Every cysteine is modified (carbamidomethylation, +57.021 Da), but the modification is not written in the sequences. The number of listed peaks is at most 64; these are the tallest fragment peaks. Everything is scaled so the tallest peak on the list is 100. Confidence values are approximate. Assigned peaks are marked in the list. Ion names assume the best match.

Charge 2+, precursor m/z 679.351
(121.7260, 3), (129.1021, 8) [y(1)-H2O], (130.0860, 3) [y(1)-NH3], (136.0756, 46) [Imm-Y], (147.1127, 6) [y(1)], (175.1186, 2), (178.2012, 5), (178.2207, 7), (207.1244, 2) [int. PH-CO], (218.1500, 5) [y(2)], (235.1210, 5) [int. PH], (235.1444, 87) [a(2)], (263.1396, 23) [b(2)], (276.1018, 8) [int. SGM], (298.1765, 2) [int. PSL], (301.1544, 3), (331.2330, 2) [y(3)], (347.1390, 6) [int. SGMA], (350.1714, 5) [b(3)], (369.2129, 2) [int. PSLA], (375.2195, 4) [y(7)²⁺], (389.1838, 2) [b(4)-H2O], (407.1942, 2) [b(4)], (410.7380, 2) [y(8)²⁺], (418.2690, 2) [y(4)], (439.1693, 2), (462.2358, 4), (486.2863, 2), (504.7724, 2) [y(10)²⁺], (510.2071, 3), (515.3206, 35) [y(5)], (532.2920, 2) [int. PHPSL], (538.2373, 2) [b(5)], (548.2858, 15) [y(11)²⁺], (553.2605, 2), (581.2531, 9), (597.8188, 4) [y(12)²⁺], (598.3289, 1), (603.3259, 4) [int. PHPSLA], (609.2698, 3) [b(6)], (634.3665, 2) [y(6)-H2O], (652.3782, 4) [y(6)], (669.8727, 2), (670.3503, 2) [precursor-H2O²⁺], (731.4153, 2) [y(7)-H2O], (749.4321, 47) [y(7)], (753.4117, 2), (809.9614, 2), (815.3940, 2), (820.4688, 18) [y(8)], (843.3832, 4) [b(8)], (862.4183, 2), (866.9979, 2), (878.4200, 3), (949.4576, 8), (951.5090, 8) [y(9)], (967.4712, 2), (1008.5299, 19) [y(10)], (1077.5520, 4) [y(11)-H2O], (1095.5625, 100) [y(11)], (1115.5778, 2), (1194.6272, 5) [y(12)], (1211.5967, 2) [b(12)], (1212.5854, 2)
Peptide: YVSGMAPHPSLAK
Match confidence: secure, 99%
Mods: none
Molecular formula: C61H96N16O17S
Calculated monoisotopic mass: 1356.6860 Da
Intensity explained: 88%
Bonds covered: 12 of 12
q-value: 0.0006
Measured neutral mass: 1356.687 Da
Residues whose order the peaks leave open: none

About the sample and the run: Sample: Macaca mulatta. The peptides result from digestion with trypsin. Peptides were fragmented with HCD and the spectra were recorded on Orbitrap Fusion Lumos.